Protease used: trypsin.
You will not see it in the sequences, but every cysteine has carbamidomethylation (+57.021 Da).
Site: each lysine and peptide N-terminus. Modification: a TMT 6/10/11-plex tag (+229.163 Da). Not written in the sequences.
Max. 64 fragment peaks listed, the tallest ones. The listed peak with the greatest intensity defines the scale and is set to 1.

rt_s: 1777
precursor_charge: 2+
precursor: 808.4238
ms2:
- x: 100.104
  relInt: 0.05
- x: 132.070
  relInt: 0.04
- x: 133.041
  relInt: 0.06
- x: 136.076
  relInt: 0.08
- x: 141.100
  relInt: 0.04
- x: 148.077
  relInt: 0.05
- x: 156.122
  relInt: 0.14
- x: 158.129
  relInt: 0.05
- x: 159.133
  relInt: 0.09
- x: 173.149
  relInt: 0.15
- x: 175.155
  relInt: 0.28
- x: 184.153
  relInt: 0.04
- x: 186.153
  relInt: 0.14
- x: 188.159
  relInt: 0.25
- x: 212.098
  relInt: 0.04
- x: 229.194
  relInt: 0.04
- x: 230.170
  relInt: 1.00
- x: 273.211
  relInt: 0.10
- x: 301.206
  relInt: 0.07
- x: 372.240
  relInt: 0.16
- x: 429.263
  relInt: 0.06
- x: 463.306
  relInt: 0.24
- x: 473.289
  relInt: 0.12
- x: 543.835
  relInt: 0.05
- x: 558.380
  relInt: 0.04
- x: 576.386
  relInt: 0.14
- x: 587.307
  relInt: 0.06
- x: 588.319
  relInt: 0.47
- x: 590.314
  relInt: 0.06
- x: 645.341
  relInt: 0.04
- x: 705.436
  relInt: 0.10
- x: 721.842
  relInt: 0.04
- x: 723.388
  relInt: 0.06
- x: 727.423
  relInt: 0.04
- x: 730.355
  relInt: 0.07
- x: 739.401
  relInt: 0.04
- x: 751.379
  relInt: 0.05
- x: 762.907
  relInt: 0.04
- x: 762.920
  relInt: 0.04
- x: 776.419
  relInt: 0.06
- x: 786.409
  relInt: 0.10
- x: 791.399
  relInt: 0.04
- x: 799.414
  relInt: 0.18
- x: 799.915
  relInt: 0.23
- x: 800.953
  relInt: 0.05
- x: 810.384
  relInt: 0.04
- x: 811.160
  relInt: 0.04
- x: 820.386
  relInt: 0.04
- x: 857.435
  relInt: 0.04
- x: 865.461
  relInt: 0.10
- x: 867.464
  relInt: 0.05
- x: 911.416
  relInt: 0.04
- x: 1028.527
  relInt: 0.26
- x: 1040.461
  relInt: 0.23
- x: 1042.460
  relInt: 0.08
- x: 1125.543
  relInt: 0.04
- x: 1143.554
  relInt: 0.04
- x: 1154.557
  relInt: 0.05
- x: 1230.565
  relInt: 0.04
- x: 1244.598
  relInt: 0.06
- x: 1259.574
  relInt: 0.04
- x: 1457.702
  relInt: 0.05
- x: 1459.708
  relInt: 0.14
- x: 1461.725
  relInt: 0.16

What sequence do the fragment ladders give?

The precursor ion (m/z 808.4238, charge 2+) has a neutral mass of 1614.833 Da.

For the y series, read from the C-terminus and start from water plus a proton (19.018):
y2 463.306: +444.288 = a gap that may be K(+229.16) + S (this step gives no order)
y3 576.386: +113.080 = L/I
y4 705.436: +129.050 = E
y5 865.461: +160.025 = C(+57.02)
y6 1028.527: +163.066 = Y
y7 1143.554: +115.027 = D
y8 1244.598: +101.044 = T
Step from the final y ion to the whole peptide (MH+): 371.24 = a mass that would fit A + A, after taking off the terminal +229.16

b-ion ladder, read starting at the N-terminus, from a single proton (1.007):
b1 301.206: +300.199 = A with the terminal +229.16
b2 372.240: +71.034 = A
b3 473.289: +101.049 = T
b4 588.319: +115.030 = D
b5 751.379: +163.060 = Y
b6 911.416: +160.037 = C(+57.02)
b7 1040.461: +129.045 = E
From the end of the b ladder to the whole peptide (MH+, less water): 557.37 = an unread stretch

So far the sequence reads AATDYCEL[gap 444.288], with masses in place of the unread parts. L = Leu or Ile.

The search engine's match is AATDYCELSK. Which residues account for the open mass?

444.288 Da is SK[TMT6plex], whose residues add up to 444.290.
Total: 1614.833 Da calculated, 1614.833 Da from the precursor.

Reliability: 0.99
Fragment matches:
133.041	imm. C(cam)
136.076	imm. Y
230.170	cleaved tag
273.211	a1
301.206	b1
372.240	b2
463.306	y2
473.289	b3
558.380	y3-H2O
576.386	y3
588.319	b4
705.436	y4
723.388	a5
751.379	b5
799.414	p-H2O 2+
799.915	p-NH3 2+
865.461	y5
911.416	b6
1028.527	y6
1040.461	b7
1125.543	y7-H2O
1143.554	y7
1244.598	y8